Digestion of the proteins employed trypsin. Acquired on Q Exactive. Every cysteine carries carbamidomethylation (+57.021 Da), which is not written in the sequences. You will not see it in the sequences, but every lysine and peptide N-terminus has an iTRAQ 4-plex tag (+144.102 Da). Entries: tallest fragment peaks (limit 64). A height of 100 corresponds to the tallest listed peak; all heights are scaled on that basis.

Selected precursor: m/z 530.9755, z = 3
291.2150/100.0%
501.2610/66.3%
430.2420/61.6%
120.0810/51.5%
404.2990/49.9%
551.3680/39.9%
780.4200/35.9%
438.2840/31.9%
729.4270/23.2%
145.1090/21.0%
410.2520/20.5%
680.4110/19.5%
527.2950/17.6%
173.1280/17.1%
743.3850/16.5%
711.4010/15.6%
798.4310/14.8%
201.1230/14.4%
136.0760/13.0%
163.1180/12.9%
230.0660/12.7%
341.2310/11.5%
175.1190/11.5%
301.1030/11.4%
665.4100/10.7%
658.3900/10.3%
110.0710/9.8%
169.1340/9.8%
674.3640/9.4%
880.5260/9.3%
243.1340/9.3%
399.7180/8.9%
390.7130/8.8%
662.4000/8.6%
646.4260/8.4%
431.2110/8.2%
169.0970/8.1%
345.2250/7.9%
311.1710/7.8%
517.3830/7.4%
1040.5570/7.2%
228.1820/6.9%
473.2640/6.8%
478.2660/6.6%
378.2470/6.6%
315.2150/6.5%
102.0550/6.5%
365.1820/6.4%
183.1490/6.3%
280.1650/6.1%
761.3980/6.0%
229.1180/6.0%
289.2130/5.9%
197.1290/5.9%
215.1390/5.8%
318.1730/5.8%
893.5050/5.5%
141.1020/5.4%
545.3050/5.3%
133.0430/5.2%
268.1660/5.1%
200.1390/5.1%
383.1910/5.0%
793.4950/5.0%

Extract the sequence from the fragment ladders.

Precursor m/z 530.9755, charge 3+, neutral mass 1589.905 Da.

Reading from the C-terminal end, the y series starts at water plus a proton (19.018):
y1 291.2150: +272.1972 = K(+144.10)
y2 404.2990: +113.0840 = L/I
y3 551.3680: +147.0690 = F
y4 680.4110: +129.0430 = E
y5 793.4950: +113.0840 = L/I
y6 880.5260: +87.0310 = S
Last y ion to MH+: 710.39 = a stretch of undetermined residues

Stepping through the b ions from the N-terminus, beginning from a proton (1.007):
b2 341.2310: +340.2237 = a gap consistent with P + V, after taking off the terminal +144.10
b3 501.2610: +160.0300 = C(+57.02)
b5 711.4010: +210.1400 = a gap consistent with L/I + P
b6 798.4310: +87.0300 = S
b8 1040.5570: +242.1260 = a gap consistent with E + L/I
The gap from the last b ion to the whole peptide (MH+, less water) is 532.34, which corresponds to a stretch of undetermined residues

Partial sequence: {340.2237}C{210.1400}SLEFLK. I and L are not distinguished.

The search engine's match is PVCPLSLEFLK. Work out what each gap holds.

[iTRAQ4plex]-PV weighs 340.223, for the gap of 340.2237.
PL weighs 210.137, for the gap of 210.1400.
Its calculated mass is 1589.909 Da, and the precursor gives 1589.905.

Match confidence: secure
Labelled peaks: 291.2150 = y1, 404.2990 = y2, 551.3680 = y3, 680.4110 = y4, 793.4950 = y5, 880.5260 = y6, 341.2310 = b2, 501.2610 = b3, 711.4010 = b5, 798.4310 = b6, 1040.5570 = b8, 662.4000 = y4-H2O, 780.4200 = b6-H2O, 893.5050 = b7-H2O, 473.2640 = a3, 173.1280 = int. LS-CO, 201.1230 = int. LS, 215.1390 = int. LE-CO, 243.1340 = int. LE, 102.0550 = E immonium, 120.0810 = F immonium, 133.0430 = C(cam) immonium, 145.1090 = intact tag